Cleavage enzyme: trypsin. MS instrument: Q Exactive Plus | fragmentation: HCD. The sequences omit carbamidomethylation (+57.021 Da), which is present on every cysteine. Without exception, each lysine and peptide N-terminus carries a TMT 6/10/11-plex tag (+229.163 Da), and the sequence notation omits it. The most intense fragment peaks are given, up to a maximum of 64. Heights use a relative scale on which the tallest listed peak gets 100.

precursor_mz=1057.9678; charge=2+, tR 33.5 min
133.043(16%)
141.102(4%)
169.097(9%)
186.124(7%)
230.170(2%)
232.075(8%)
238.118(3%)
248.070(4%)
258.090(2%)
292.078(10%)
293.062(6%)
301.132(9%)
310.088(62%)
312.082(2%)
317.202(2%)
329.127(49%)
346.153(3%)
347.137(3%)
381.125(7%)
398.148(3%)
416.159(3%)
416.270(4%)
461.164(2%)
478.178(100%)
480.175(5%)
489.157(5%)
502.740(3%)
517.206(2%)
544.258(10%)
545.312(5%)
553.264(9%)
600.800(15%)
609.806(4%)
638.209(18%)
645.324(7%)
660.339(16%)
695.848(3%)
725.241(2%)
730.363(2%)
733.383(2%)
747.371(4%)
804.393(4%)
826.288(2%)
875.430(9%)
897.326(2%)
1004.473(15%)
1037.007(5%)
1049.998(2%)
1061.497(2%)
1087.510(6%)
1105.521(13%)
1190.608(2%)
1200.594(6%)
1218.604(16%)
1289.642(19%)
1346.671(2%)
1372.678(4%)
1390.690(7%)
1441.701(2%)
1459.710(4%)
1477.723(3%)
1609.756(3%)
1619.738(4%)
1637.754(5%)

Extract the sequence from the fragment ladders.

The precursor has m/z 1057.9678 and charge 2+, which gives a neutral mass of 2113.921 Da.

y series, C-terminal residue first, counted from water plus a proton (19.018):
y2 310.088: +291.070 = a gap (could be C(+57.02) + M, in either order)
y3 381.125: +71.037 = A
y4 478.178: +97.053 = P
y5 638.209: +160.031 = C(+57.02)
y6 725.241: +87.032 = S
y7 826.288: +101.047 = T
y8 897.326: +71.038 = A
How far from the last y ion to MH+? 1217.60 = an unread stretch

b ladder, read from the N-terminal end, beginning with a proton (1.007):
b1 317.202: +316.195 = S with the terminal +229.16
b2 416.270: +99.068 = V
b3 545.312: +129.042 = E
b4 660.339: +115.027 = D
b5 747.371: +87.032 = S
b6 804.393: +57.022 = G
b7 875.430: +71.037 = A
b8 1004.473: +129.043 = E
b9 1105.521: +101.048 = T
b10 1218.604: +113.083 = L/I
b11 1289.642: +71.038 = A
b12 1390.690: +101.048 = T
b13 1477.723: +87.033 = S
b14 1637.754: +160.031 = C(+57.02)

Putting the steps together: SVEDSGAETLATSCPA[291.070]. This is not a full sequence. Each L may be isoleucine.

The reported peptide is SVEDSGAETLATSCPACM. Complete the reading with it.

The gap of 291.070 is C[+57.0215]M, calculated 291.071.
The peptide's calculated mass is 2113.917 Da.

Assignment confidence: very strong
Peak identities:
mz,ion
310.088,y2 +CM
381.125,y3 +A
478.178,y4 +P
638.209,y5 +C
725.241,y6 +S
826.288,y7 +T
897.326,y8 +A
317.202,b1 +S
416.270,b2 +V
545.312,b3 +E
660.339,b4 +D
747.371,b5 +S
804.393,b6 +G
875.430,b7 +A
1004.473,b8 +E
1105.521,b9 +T
1218.604,b10 +L
1289.642,b11 +A
1390.690,b12 +T
1477.723,b13 +S
1637.754,b14 +C
292.078,y2-18
1087.510,b9-18
1200.594,b10-18
1372.678,b12-18
1459.710,b13-18
1619.738,b14-18
1190.608,a10
1609.756,a14
141.102,int(PA-28)
169.097,int(PA)
232.075,int(AC)
248.070,int(SC)
258.090,int(CP)
329.127,int(CPA)
416.159,int(SCPA)
489.157,int(CPAC)
133.043,C(cam) immonium
230.170,tag ion